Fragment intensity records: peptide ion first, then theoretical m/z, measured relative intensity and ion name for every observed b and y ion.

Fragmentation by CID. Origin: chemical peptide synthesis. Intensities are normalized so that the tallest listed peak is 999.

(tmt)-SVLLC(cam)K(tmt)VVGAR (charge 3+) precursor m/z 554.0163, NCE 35
175.119:140 y1|246.156:20 y2|303.178:90 y3|
317.202:150 b1|402.246:100 y4|416.271:190 b2|
429.790:60 y6^2|501.314:140 y5|509.805:100 y7^2|
529.355:350 b3|566.347:200 y8^2|580.367:869 b6^2|
622.889:360 y9^2|629.901:999 b7^2|642.439:150 b4|
672.423:350 y10^2|679.436:799 b8^2|707.946:839 b9^2|
743.465:649 b10^2|802.469:50 b5|858.572:30 y6|
1018.603:50 y7|1131.687:30 y8|1244.771:10 y9

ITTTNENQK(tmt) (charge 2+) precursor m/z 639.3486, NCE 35
215.139:40 b2|374.214:20 y4^2|376.276:539 y1|
417.234:30 b4|431.235:80 y5^2|481.759:160 y6^2|
504.334:250 y2|531.277:50 b5|532.283:999 y7^2|
582.807:310 y8^2|618.377:619 y3|660.320:40 b6|
747.420:250 y4|774.363:50 b7|861.463:290 y5|
902.421:120 b8|962.510:90 y6|1063.558:100 y7|
1164.606:30 y8

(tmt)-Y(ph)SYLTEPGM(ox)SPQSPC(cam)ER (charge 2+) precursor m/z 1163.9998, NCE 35
464.192:20 y3|473.200:90 b1|560.232:40 b2|
561.245:230 y4|631.269:30 y11^2|648.277:140 y5|
695.790:40 y12^2|723.295:180 b3|776.336:120 y6|
802.856:30 y14^2|836.379:210 b4|873.388:410 y7|
884.387:20 y15^2|937.427:50 b5|960.420:150 y8|
1066.470:999 b6|1107.456:120 y9|1220.544:80 b8|
1261.530:949 y11|1367.579:140 b9|1390.573:120 y12|
1454.611:30 b10|1491.620:140 y13|1551.664:20 b11|
1604.704:20 y14|1679.723:70 b12|1766.755:20 b13|
1767.768:30 y15|1854.800:50 y16